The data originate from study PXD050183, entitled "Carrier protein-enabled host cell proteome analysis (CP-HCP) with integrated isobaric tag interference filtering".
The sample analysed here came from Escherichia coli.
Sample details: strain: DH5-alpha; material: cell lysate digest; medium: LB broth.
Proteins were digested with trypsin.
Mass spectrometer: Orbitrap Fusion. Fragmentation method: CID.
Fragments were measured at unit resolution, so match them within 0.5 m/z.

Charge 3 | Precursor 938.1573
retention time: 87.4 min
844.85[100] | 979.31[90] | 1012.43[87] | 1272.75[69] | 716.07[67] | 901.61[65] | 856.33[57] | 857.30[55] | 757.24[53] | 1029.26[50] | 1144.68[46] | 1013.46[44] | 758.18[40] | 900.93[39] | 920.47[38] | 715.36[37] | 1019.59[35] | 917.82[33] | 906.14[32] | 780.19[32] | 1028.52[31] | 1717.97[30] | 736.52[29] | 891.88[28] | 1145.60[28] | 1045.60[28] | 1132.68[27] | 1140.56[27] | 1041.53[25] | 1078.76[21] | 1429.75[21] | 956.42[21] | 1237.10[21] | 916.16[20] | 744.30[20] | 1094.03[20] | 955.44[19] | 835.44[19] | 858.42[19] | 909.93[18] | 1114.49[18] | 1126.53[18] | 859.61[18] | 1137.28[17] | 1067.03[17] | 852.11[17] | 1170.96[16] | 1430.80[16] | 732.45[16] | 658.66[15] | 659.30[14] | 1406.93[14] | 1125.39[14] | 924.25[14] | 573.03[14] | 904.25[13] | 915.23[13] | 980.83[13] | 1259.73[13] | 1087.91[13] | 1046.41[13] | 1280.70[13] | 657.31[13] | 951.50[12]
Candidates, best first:
1. (tmt)-IAQVQYLVDGLEEIGVVC(cam)QQAGGH: fairly high, 90%
Chemical formula: C120[13C]4H199N32[15N]O39S | Theoretical neutral mass: 2811.4428 Da | Mass error: +2.6 ppm | Explained intensity: 44% | Bond coverage: 11 of 23 | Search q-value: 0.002 | Protein match: Tryptophanase (tnaA, Q8XB34) | Organism: Escherichia coli | Observed mass: 2811.450 Da | Cleavage: one end was not made by the enzyme | Residues the ladder does not order: I1-L7, G10-L11, C18-Q20, A21-H24
Marked peaks: y7 at 757.24, y8 at 856.33, y9 at 955.44, y10 at 1012.43, y11 at 1125.39, b7 at 1045.60, b8 at 1144.68, b9 at 1259.73, b11 at 1429.75, b12^2+ at 780.19, b13^2+ at 844.85, b14^2+ at 900.93, b16^2+ at 979.31, b17^2+ at 1028.52, b20^2+ at 1237.10, b15-18^2+ at 920.47, b17-18^2+ at 1019.59, y10 M+1 at 1013.46, b7 M+1 at 1046.41, b8 M+1 at 1145.60, b11 M+1 at 1430.80